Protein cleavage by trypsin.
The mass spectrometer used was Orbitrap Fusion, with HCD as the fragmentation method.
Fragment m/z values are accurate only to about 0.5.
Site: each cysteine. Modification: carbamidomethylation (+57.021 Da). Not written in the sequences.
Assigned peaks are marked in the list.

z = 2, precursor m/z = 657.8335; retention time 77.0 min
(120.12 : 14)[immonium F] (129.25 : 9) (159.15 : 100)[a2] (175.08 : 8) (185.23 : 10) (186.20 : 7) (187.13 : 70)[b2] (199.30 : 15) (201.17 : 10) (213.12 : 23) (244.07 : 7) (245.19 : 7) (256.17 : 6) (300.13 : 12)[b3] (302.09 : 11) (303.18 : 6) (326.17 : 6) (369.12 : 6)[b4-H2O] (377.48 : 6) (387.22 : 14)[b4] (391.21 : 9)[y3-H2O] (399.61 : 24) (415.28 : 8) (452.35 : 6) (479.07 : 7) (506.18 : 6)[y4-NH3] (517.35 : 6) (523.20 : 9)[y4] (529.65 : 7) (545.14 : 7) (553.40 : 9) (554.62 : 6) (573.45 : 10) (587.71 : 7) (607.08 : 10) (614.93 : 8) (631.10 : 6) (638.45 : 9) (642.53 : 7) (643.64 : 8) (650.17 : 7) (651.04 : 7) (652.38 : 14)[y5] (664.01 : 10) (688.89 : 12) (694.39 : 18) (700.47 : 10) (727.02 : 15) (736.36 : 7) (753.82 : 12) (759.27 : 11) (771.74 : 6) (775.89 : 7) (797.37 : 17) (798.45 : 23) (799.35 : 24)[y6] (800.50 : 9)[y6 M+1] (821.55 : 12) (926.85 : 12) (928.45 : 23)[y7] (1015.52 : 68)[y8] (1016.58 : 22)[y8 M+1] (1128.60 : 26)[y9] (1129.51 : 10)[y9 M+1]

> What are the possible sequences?
SVISEFENYVK, 99%

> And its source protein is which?
Lon protease (lon, A0AAX3WQH4), residues 140 to 150.

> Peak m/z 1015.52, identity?
The ion observed at m/z 1015.52 is y8. It represents the last 8 residues (SEFENYVK), charge 1+.

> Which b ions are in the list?
b2, b3 and b4.

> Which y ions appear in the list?
y4, y5, y6, y7, y8 and y9.